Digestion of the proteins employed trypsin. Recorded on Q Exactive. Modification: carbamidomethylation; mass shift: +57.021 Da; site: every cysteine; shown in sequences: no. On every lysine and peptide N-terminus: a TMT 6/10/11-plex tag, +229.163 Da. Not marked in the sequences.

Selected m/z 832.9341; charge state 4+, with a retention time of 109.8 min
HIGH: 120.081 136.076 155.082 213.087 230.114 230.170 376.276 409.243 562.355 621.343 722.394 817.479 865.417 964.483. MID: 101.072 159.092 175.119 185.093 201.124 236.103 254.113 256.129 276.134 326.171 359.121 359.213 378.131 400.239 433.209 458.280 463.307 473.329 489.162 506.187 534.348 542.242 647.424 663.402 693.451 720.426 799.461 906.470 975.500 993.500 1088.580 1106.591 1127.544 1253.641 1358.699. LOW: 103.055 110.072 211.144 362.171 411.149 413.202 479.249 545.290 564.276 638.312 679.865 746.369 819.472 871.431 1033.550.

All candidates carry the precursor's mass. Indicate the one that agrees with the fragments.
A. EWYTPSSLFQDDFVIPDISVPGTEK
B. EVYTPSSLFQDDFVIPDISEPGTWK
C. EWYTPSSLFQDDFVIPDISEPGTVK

B, i.e. EVYTPSSLFQDDFVIPDISEPGTWK. Matches among the b and y ions: 5 for A, 17 for B and 5 for C.

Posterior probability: 0.99
Peak assignments: 120.08 Imm-F | 817.48 y5+ | 376.28 y1+ | 136.08 Imm-Y | 213.09 PD internal | 722.39 b4+ | 230.17 tag ion | 562.36 y2+ | 409.24 y5++ | 621.34 b3+ | 155.08 PG internal | 720.43 y4+ | 1106.59 b8+ | 326.17 IPD internal | 378.13 DDF internal | 975.50 b7-H2O+ | 400.24 y5-H2O++ | 276.13 FQ internal | 159.09 Imm-W | 993.50 b7+ | 458.28 b2+ | 359.21 b1+ | 201.12 SL internal | 185.09 PS internal | 506.19 FQDD internal | 1253.64 b9+ | 663.40 y3+ | 906.47 b6+ | 359.12 QDD internal | 1088.58 b8-H2O+ | 101.07 Imm-Q | 542.24 PDISE internal | 799.46 y5-H2O+ | 256.13 PGT internal | 1358.70 y10+ | 1033.55 y7+ | 362.17 YTP internal | 211.14 IP internal | 679.87 y10++ | 413.20 PDIS internal